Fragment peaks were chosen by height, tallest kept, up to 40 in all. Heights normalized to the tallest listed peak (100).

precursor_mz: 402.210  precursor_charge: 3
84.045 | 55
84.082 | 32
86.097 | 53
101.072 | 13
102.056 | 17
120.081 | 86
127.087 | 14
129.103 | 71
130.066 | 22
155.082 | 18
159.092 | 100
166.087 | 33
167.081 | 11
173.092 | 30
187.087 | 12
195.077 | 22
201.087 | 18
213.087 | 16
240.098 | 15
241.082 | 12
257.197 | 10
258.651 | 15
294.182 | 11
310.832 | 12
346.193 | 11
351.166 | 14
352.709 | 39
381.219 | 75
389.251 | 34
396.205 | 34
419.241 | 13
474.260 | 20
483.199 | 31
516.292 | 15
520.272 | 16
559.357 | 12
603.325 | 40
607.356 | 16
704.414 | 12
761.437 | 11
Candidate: QEWGPGQKKF [0.99]
PTMs: none
Elemental formula: C56H81N15O15
Intensity explained: 62%
Backbone bonds with an ion: 6 of 9
Protein: RNA polymerase-associated protein CTR9 homolog (CTR9, Q6PD62)
Residues: 579-588
Protein's organism: Homo sapiens
Observed mass: 1203.608 Da
Residues whose order the peaks leave open: Q1-E2, G6-K8
Ions assigned:
84.045 | 55 <Imm-E-H2O>
84.082 | 32 <Imm-K-NH3>
86.097 | 53 <n/a>
101.072 | 13 <a1>
102.056 | 17 <Imm-E>
120.081 | 86 <Imm-F>
127.087 | 14 <internal GP-CO>
129.103 | 71 <n/a>
130.066 | 22 <n/a>
155.082 | 18 <internal GP>
159.092 | 100 <Imm-W>
166.087 | 33 <y1>
167.081 | 11 <n/a>
173.092 | 30 <n/a>
187.087 | 12 <n/a>
195.077 | 22 <n/a>
201.087 | 18 <n/a>
213.087 | 16 <n/a>
240.098 | 15 <b2-H2O>
241.082 | 12 <b2-NH3>
257.197 | 10 <internal KK>
258.651 | 15 <n/a>
294.182 | 11 <y2>
310.832 | 12 <n/a>
346.193 | 11 <n/a>
351.166 | 14 <n/a>
352.709 | 39 <y6^2+>
381.219 | 75 <y7^2+>
389.251 | 34 <n/a>
396.205 | 34 <precursor-H2O^3+>
419.241 | 13 <n/a>
474.260 | 20 <y8^2+>
483.199 | 31 <b4-H2O>
516.292 | 15 <n/a>
520.272 | 16 <b9^2+>
559.357 | 12 <n/a>
603.325 | 40 <n/a>
607.356 | 16 <y5>
704.414 | 12 <y6>
761.437 | 11 <y7>

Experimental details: The biological source of the sample is Homo sapiens. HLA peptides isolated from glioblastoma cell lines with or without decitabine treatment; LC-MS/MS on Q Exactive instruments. Conditions of this sample: material: glioblastoma cell line cells. Fragmentation mode: HCD.